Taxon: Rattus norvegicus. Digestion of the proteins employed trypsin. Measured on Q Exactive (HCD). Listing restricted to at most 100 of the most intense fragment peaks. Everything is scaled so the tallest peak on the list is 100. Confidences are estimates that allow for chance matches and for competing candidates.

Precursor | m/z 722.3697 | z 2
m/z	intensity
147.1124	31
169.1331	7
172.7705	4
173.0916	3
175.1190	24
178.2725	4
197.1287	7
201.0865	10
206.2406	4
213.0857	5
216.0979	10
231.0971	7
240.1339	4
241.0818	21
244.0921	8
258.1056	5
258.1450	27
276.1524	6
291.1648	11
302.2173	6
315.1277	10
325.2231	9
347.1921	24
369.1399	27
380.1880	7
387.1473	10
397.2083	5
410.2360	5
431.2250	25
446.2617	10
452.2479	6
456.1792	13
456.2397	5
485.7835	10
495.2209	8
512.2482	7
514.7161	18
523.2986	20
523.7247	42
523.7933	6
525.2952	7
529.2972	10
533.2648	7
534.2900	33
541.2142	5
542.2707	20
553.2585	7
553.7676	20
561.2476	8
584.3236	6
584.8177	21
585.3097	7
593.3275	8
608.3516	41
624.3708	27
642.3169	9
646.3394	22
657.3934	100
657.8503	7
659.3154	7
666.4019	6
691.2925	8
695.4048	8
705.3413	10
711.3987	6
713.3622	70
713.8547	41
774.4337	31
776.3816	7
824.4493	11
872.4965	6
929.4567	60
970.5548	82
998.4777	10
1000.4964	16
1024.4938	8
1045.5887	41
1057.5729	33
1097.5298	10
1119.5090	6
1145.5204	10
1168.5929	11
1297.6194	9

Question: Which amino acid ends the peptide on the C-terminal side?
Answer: Lysine [K].

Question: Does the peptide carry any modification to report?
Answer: None.

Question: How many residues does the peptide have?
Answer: 13 residues.

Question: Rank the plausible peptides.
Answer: EEQSPVKAEVAEK
Confidence: 0.99
Runners-up: none

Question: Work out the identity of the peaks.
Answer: 147.1124 [y1]; 276.1524 [y2]; 347.1921 [y3]; 446.2617 [y4]; 646.3394 [y6]; 774.4337 [y7]; 970.5548 [y9]; 485.7835 [y9++]; 1057.5729 [y10]; 529.2972 [y10++]; 593.3275 [y11++]; 657.8503 [y12++]; 387.1473 [b3]; 998.4777 [b9]; 1097.5298 [b10]; 1168.5929 [b11]; 1297.6194 [b12]; 258.1450 [y2-H2O]; 584.3236 [y11-H2O++]; 584.8177 [y11-NH3++]; 241.0818 [b2-H2O]; 369.1399 [b3-H2O]; 456.1792 [b4-H2O]; 231.0971 [a2]; 713.3622 [parent-H2O++]; 713.8547 [parent-NH3++]; 169.1331 [int PV-CO]; 173.0916 [int AE-CO]; 197.1287 [int PV]; 201.0865 [int AE]; 216.0979 [int QS]; 258.1056 [int EQ]; 325.2231 [int PVK]; 624.3708 [int PVKAEV]

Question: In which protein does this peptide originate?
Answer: Microtubule-associated protein 1B (Map1b, P15205), residues 611 to 623.

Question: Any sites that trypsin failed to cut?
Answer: missed=1; after K7.

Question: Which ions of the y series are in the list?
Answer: y1, y2, y3, y4, y6, y7, y9, y10, y11 and y12.

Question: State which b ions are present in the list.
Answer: b3, b9, b10, b11 and b12.